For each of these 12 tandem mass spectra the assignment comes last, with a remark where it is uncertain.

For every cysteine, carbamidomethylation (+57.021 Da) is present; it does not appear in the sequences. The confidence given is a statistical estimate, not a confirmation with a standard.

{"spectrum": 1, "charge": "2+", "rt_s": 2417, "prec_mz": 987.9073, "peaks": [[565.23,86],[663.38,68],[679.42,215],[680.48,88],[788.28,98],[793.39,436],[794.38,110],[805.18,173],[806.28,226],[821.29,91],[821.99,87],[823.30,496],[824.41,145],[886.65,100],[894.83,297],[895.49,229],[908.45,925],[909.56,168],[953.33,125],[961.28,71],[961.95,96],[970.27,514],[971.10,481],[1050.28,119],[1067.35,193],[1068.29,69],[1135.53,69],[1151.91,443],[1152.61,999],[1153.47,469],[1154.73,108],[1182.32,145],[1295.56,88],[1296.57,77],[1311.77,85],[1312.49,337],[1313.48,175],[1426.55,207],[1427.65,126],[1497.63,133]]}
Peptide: ADFGSANCPFN(+0.98)NNNFER - 85%; ADFGSANCPFNN(+0.98)NNFER - 10%
Localization is not certain.
PTMs: deamidation on N11
Monoisotopic mass: 1973.7962 Da
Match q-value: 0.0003
Annotated peaks (top candidate): 565.23 -> y4+; 663.38 -> b7+; 679.42 -> y5+; 680.48 -> y5+ iso1; 793.39 -> y6+; 794.38 -> y6+ iso1; 805.18 -> b8-H2O+; 806.28 -> b8-NH3+; 821.29 -> y14++; 823.30 -> b8+; 824.41 -> b8+ iso1; 894.83 -> y15++; 908.45 -> y7+; 909.56 -> y7+ iso1; 1050.28 -> b10-NH3+; 1067.35 -> b10+; 1068.29 -> b10+ iso1; 1135.53 -> y9-NH3+; 1152.61 -> y9+; 1153.47 -> y9+ iso1; 1182.32 -> b11+; 1295.56 -> y10-NH3+; 1312.49 -> y10+; 1313.48 -> y10+ iso1; 1426.55 -> y11+; 1427.65 -> y11+ iso1; 1497.63 -> y12+

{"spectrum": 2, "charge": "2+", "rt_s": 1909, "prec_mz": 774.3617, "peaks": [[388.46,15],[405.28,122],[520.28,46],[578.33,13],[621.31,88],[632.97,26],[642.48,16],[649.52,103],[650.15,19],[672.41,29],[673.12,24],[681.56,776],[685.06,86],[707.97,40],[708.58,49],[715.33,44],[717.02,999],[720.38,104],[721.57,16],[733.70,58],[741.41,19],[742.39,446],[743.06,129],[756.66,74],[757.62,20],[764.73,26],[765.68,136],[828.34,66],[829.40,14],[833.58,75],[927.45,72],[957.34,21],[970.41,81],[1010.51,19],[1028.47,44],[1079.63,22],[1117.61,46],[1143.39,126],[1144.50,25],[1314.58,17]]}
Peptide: DAPM(+15.99)FHIVTN(+0.98)GNSK - 98%
PTMs: oxidation on M4 and deamidation on N10
Monoisotopic mass: 1546.7086 Da
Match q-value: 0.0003
Annotated peaks: 405.28 -> y4+; 520.28 -> y5+; 578.33 -> b5+; 621.31 -> y6+; 632.97 -> y11++; 672.41 -> y12-H2O++; 681.56 -> y12++; 707.97 -> y13-H2O++; 715.33 -> b6+; 717.02 -> y13++; 720.38 -> y7+; 721.57 -> y7+ iso1; 765.68 -> parent-H2O++; 828.34 -> b7+; 829.40 -> b7+ iso1; 833.58 -> y8+; 927.45 -> b8+; 970.41 -> y9+; 1010.51 -> b9-H2O+; 1028.47 -> b9+; 1117.61 -> y10+; 1143.39 -> b10+; 1144.50 -> b10+ iso1; 1314.58 -> b12+

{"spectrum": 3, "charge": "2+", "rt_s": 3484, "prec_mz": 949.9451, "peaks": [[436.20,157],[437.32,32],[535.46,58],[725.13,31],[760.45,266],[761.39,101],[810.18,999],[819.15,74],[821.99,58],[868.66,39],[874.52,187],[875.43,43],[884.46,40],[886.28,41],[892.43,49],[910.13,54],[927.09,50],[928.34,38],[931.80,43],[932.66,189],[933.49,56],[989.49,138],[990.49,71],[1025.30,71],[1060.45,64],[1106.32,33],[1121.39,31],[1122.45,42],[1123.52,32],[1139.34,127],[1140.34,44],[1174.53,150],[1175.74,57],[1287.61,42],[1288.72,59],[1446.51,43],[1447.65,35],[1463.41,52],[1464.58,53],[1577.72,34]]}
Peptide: FDW(+15.99)FLNADNPQVNFR - 70%
Annotated peaks: 436.20 -> y3+; 535.46 -> y4+; 725.13 -> b5+; 760.45 -> y6+; 761.39 -> y6+ iso1; 810.18 -> y13-H2O++; 819.15 -> y13++; 874.52 -> y7+; 875.43 -> y7+ iso1; 892.43 -> b7-H2O+; 989.49 -> y8+; 990.49 -> y8+ iso1; 1025.30 -> b8+; 1060.45 -> y9+; 1121.39 -> b9-H2O+; 1122.45 -> b9-NH3+; 1123.52 -> b9-NH3+ iso1; 1139.34 -> b9+; 1140.34 -> b9+ iso1; 1174.53 -> y10+; 1287.61 -> y11+; 1446.51 -> b12-NH3+; 1447.65 -> b12-NH3+ iso1; 1577.72 -> b13+

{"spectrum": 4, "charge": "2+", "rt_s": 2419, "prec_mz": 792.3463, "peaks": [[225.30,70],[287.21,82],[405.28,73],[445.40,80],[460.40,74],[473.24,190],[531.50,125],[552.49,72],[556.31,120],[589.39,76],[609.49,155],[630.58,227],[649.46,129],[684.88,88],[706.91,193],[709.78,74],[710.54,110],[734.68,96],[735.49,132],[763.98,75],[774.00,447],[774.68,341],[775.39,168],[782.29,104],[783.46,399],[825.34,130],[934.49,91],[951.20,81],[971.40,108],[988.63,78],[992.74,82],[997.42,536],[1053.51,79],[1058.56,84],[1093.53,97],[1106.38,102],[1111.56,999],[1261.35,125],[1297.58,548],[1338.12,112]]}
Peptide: NTAWNN(+0.98)GDTGFVMR - 95%
PTMs: deamidation on N6
Monoisotopic mass: 1582.6834 Da
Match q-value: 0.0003
Annotated peaks: 287.21 -> b3+; 405.28 -> y3+; 473.24 -> b4+; 552.49 -> y4+; 556.31 -> y10++; 609.49 -> y5+; 649.46 -> y11++; 684.88 -> y12++; 710.54 -> y6+; 735.49 -> y13++; 783.46 -> parent-H2O++; 825.34 -> y7+; 997.42 -> y9+; 1093.53 -> y10-H2O+; 1111.56 -> y10+; 1297.58 -> y11+

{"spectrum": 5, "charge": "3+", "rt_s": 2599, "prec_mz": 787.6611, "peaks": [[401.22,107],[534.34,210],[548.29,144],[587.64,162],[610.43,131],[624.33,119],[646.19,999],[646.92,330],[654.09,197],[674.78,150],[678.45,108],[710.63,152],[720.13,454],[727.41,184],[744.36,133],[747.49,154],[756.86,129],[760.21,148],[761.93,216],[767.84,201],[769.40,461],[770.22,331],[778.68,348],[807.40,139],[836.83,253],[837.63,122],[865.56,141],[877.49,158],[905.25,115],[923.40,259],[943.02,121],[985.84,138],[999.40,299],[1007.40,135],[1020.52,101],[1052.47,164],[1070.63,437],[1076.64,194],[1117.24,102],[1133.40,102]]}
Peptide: SDGTNE(+14.02)AAYM(+15.99)PGMEDLDGIGCK - 30%; SD(+14.02)GTNEAAYM(+15.99)PGMEDLDGIGCK - 5%
Localization is not certain.
Annotated peaks (top candidate): 534.34 -> y5+; 646.19 -> y12++; 678.45 -> b13++; 720.13 -> y13++; 744.36 -> y7-H2O+; 760.21 -> b8+; 836.83 -> y15++; 877.49 -> y8+; 923.40 -> b9+; 943.02 -> b18++; 999.40 -> b19++; 1052.47 -> b10-H2O+; 1070.63 -> b10+

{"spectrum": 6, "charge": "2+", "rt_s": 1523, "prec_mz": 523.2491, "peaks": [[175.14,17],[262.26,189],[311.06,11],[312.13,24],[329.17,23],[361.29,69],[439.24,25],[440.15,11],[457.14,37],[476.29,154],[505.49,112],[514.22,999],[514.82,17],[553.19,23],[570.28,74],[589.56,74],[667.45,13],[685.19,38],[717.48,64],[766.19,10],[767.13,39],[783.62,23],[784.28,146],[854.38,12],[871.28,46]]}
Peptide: (+27.99)-NGEQLDVSR - 80%
Annotated peaks: 175.14 -> y1+; 262.26 -> y2+; 312.13 -> b3-NH3+; 329.17 -> b3+; 361.29 -> y3+; 439.24 -> b4-H2O+; 457.14 -> b4+; 476.29 -> y4+; 514.22 -> parent-H2O++; 553.19 -> b5-NH3+; 570.28 -> b5+; 589.56 -> y5+; 685.19 -> b6+; 717.48 -> y6+; 784.28 -> b7+; 854.38 -> b8-NH3+; 871.28 -> b8+

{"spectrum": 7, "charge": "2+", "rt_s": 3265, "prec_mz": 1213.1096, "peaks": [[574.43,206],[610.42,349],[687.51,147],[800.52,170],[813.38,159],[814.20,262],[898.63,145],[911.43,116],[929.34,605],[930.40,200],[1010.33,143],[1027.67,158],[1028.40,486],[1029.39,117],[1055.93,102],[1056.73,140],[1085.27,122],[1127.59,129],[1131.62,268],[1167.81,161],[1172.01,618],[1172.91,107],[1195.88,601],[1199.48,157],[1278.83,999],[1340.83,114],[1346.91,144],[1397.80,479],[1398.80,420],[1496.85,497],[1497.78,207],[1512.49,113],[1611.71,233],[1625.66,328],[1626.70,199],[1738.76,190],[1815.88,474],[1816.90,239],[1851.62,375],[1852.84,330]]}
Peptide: (+27.99)-GGHNTDGFDVGNAQNILISGAIVK - 35%
Annotated peaks: 574.43 -> y6+; 610.42 -> b6+; 687.51 -> y7+; 800.52 -> y8+; 813.38 -> b16++; 814.20 -> b8+; 911.43 -> b9-H2O+; 929.34 -> b9+; 930.40 -> b9+ iso1; 1010.33 -> b10-H2O+; 1027.67 -> y10+; 1028.40 -> b10+; 1029.39 -> b10+ iso1; 1085.27 -> b11+; 1199.48 -> b12+; 1340.83 -> y13+; 1397.80 -> y14+; 1398.80 -> y14+ iso1; 1496.85 -> y15+; 1497.78 -> y15+ iso1; 1512.49 -> b15+; 1611.71 -> y16+; 1625.66 -> b16+; 1626.70 -> b16+ iso1; 1738.76 -> b17+; 1815.88 -> y18+; 1816.90 -> y18+ iso1; 1851.62 -> b18+

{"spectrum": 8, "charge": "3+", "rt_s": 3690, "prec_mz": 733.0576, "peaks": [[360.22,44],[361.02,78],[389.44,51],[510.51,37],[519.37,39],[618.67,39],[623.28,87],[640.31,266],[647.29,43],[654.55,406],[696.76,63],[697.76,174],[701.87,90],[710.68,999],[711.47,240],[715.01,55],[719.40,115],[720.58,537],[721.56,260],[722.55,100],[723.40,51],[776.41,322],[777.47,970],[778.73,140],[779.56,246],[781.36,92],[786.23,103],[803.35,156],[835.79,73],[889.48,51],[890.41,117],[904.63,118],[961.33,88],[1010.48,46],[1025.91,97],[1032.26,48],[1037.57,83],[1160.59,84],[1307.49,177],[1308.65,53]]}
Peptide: LANDLLYTGAQFLGPYALQ(+0.98)K - 90%
PTMs: deamidation on Q19
Monoisotopic mass: 2196.1467 Da
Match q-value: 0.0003
Annotated peaks: 519.37 -> y9++; 618.67 -> y11++; 623.28 -> y5+; 640.31 -> b6+; 647.29 -> y12++; 654.55 -> b12++; 697.76 -> y13++; 701.87 -> b13-H2O++; 710.68 -> b13++; 720.58 -> y6+; 721.56 -> y6+ iso1; 777.47 -> y7+; 779.56 -> y14++; 786.23 -> b7-NH3+; 803.35 -> b7+; 835.79 -> y15++; 890.41 -> y8+; 904.63 -> b8+ or b17++; 961.33 -> b9+ or b18++; 1025.91 -> b19++; 1032.26 -> b10+; 1037.57 -> y9+; 1160.59 -> b11+; 1307.49 -> b12+; 1308.65 -> b12+ iso1

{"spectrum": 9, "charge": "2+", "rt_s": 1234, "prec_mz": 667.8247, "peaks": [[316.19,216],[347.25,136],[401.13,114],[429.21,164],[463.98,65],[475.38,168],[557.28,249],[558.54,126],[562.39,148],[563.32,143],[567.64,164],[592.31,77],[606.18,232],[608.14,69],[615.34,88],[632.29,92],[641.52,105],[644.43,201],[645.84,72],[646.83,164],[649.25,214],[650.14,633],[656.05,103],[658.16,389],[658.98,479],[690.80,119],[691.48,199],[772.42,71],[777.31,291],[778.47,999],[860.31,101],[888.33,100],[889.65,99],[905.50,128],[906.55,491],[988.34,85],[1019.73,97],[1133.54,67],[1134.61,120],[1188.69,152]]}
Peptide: AEDLQSQ(+0.98)SQSLK - 65%; AEDLQSQSQ(+0.98)SLK - 25%
Localization is not certain.
Protein's organism: Verticillium longisporum
Annotated peaks (top candidate): 316.19 -> b3+; 347.25 -> y3+; 429.21 -> b4+; 475.38 -> y4+; 557.28 -> b5+; 562.39 -> y5+; 632.29 -> y11++; 644.43 -> b6+; 658.98 -> parent-H2O++; 691.48 -> y6+; 778.47 -> y7+; 860.31 -> b8+; 906.55 -> y8+; 1019.73 -> y9+; 1134.61 -> y10+; 1188.69 -> b11+

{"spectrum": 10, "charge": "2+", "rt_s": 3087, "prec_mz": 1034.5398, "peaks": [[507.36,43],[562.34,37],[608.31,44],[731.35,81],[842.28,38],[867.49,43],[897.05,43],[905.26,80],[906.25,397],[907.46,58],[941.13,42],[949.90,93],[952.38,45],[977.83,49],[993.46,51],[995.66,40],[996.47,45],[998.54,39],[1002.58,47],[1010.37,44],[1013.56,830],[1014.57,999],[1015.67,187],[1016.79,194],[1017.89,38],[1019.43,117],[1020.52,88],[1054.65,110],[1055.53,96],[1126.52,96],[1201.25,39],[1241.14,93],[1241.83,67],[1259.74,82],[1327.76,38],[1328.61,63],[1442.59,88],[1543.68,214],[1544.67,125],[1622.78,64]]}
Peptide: IGSPAVTNSN(+0.98)IPGQGLDWLK - 70%; IGSPAVTN(+0.98)SNIPGQGLDWLK - 20%
Localization is not certain.
Annotated peaks (top candidate): 507.36 -> b6-H2O+; 608.31 -> b7-H2O+; 731.35 -> y6+; 897.05 -> y17-H2O++; 906.25 -> y17++; 949.90 -> y18++; 996.47 -> y9-NH3+; 1013.56 -> y9+; 1055.53 -> b11+; 1126.52 -> y10+; 1328.61 -> y12+; 1442.59 -> y13+; 1543.68 -> y14+; 1544.67 -> y14+ iso1; 1622.78 -> b17+

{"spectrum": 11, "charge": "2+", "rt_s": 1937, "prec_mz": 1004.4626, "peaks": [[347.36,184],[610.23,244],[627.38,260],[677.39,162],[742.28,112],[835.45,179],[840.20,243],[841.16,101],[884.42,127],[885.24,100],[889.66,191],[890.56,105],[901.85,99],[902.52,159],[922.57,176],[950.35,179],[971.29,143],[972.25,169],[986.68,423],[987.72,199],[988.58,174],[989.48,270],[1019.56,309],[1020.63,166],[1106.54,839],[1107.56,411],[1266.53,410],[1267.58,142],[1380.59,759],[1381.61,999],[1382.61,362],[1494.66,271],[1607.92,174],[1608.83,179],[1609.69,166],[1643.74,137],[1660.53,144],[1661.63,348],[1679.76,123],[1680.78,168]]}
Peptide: N(+0.98)NVANIN(+0.98)CSPSGTCGITVK - 50%; NNVAN(+0.98)IN(+0.98)CSPSGTCGITVK - 30%; NN(+0.98)VANIN(+0.98)CSPSGTCGITVK - 20%
Localization is not certain.
Annotated peaks (top candidate): 347.36 -> y3+; 610.23 -> b6-NH3+; 627.38 -> b6+; 677.39 -> y6+; 742.28 -> b7+; 835.45 -> y8+; 884.42 -> b8-H2O+; 902.52 -> b8+; 922.57 -> y9+; 971.29 -> b9-H2O+; 989.48 -> b9+; 1019.56 -> y10+; 1020.63 -> y10+ iso1; 1106.54 -> y11+; 1107.56 -> y11+ iso1; 1266.53 -> y12+; 1267.58 -> y12+ iso1; 1381.61 -> y13+; 1382.61 -> y13+ iso1; 1494.66 -> y14+; 1643.74 -> b16-H2O+; 1661.63 -> b16+; 1679.76 -> y16+

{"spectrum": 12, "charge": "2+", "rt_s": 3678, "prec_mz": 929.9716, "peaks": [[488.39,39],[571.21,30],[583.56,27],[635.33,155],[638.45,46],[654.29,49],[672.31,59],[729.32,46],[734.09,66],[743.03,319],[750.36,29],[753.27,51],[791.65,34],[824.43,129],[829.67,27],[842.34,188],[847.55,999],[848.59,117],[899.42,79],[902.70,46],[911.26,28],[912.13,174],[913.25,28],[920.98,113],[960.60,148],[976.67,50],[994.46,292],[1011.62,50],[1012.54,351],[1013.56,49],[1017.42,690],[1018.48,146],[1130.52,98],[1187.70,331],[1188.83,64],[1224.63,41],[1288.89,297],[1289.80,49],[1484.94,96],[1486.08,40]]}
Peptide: GW(+15.99)DPVTGLGLPDFEALR - 70%
Annotated peaks: 488.39 -> y4+; 571.21 -> b5+; 635.33 -> y5+; 654.29 -> b6-H2O+; 672.31 -> b6+; 729.32 -> b7+; 734.09 -> y14-H2O++; 743.03 -> y14++; 750.36 -> y6+; 824.43 -> b8-H2O+; 842.34 -> b8+; 847.55 -> y7+; 848.59 -> y7+ iso1; 899.42 -> b9+; 920.98 -> parent-H2O++; 960.60 -> y8+; 994.46 -> b10-H2O+; 1012.54 -> b10+; 1013.56 -> b10+ iso1; 1017.42 -> y9+; 1018.48 -> y9+ iso1; 1130.52 -> y10+; 1187.70 -> y11+; 1188.83 -> y11+ iso1; 1224.63 -> b12+; 1288.89 -> y12+; 1289.80 -> y12+ iso1; 1484.94 -> y14+; 1486.08 -> y14+ iso1

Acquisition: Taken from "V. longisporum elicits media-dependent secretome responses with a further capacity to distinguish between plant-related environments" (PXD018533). The biological source of the sample is Verticillium longisporum. Sample conditions: strain: Vl43; material: culture supernatant (exoproteome); medium: simulated xylem medium; time: 4 days in test medium after 4 days pre-culture. Proteins were digested with trypsin. The fragmentation method was CID, and the measurements were made on LTQ Orbitrap Velos. MS2 resolution: low (0.5 m/z tolerance).